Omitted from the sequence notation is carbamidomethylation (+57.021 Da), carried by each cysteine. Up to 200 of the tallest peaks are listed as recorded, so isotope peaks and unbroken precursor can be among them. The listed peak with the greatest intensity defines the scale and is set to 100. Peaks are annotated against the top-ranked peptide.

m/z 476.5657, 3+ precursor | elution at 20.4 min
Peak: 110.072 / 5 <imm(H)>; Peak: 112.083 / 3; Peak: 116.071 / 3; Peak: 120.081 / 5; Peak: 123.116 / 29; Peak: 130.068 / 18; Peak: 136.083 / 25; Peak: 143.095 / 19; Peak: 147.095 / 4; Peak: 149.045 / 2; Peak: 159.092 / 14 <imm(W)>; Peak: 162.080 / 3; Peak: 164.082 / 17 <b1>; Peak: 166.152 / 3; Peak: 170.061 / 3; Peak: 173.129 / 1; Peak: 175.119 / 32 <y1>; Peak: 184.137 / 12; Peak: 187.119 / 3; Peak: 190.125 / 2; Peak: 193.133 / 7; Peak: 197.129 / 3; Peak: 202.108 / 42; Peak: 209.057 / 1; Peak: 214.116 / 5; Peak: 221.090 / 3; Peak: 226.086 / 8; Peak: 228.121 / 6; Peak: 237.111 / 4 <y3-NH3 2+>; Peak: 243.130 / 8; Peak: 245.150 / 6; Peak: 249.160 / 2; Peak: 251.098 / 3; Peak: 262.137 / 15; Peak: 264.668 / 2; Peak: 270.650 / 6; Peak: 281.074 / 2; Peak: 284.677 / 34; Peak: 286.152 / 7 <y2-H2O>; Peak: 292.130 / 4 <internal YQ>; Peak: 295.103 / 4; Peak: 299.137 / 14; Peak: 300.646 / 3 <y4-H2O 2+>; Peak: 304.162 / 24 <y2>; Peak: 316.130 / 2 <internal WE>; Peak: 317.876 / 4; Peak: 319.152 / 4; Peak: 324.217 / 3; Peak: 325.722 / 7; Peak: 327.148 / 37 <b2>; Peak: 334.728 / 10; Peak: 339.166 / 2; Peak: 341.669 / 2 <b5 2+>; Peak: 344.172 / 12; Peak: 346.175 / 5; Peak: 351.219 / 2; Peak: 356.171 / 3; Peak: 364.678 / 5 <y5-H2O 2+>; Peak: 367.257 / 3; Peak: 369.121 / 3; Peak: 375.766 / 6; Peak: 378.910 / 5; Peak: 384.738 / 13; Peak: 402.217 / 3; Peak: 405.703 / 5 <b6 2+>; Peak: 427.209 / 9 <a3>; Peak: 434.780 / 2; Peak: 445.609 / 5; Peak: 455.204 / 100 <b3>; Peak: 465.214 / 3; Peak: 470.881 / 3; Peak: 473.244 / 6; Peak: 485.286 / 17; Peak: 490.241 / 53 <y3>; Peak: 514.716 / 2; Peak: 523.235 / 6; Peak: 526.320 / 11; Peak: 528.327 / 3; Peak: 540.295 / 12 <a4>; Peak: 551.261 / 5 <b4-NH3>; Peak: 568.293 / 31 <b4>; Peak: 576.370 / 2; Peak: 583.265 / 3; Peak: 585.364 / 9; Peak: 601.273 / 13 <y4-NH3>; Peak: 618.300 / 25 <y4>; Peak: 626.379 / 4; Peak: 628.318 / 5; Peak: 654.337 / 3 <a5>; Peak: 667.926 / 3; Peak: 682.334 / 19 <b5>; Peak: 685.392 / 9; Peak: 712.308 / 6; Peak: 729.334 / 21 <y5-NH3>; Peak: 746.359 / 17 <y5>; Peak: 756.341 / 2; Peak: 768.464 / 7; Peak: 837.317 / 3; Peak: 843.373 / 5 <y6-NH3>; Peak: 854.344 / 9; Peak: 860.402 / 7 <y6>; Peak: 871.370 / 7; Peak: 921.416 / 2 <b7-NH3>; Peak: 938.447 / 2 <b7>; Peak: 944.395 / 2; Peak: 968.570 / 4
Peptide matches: {"[Delta:H(2)C(2)]-HYQINQQWER": "85%"}
Calculated monoisotopic mass: 1426.6742 Da
Mass error: +0.8 ppm
Bonds covered: 9 of 9
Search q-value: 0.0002
Protein: Fibronectin (FN1, P02751)
Residues: 58-67
Observed mass: 1426.675 Da

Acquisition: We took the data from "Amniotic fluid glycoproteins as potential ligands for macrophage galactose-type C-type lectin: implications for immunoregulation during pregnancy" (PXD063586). Source species: Homo sapiens. Recorded for this sample: material: amniotic fluid. The sample was digested using trypsin. The mass spectrometer was Orbitrap Exploris 480.